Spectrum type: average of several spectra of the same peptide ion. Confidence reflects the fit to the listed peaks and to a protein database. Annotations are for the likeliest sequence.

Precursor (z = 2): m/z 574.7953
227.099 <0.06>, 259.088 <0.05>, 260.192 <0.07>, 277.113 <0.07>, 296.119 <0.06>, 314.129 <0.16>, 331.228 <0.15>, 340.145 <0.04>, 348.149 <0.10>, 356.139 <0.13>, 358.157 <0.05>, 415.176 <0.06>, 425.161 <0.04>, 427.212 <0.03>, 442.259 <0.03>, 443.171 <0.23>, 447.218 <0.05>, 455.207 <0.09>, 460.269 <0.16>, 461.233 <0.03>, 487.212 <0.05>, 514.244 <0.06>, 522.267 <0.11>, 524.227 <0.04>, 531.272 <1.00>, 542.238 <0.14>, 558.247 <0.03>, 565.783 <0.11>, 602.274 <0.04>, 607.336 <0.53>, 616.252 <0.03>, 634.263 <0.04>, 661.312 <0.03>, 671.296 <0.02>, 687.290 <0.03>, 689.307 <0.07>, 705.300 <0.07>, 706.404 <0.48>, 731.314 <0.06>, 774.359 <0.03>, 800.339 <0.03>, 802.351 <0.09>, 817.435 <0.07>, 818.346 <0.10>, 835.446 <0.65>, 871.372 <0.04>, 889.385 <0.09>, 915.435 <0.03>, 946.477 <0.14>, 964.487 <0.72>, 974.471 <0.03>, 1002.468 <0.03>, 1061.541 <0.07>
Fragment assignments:
260.192: y2
331.228: y3
460.269: y4
607.336: y5
706.404: y6
835.446: y7
964.487: y8
1061.541: y9
531.272: y9^2+
314.129: b3
443.171: b4
542.238: b5
689.307: b6
818.346: b7
889.385: b8
1002.468: b9
442.259: y4-H2O
817.435: y7-H2O
946.477: y8-H2O
522.267: y9-H2O^2+
296.119: b3-H2O
425.161: b4-H2O
524.227: b5-H2O
671.296: b6-H2O
800.339: b7-H2O
871.372: b8-H2O
415.176: a4
514.244: a5
661.312: a6
974.471: a9
565.783: precursor-H2O^2+
227.099: int. PE
259.088: int. EE
277.113: int. FE
340.145: int. EEV-H2O
348.149: int. FEA
356.139: int. PEE
358.157: int. EEV
447.218: int. VFEA
455.207: int. PEEV
461.233: int. FEAL
602.274: int. PEEVF
731.314: int. PEEVFE
Matches:
1. SPEEVFEALK - 99%
Modifications: none
Calculated monoisotopic mass: 1147.5761 Da
Matched intensity: 94%

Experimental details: The sample was obtained from Zea mays. Note that fragmentation was by CID.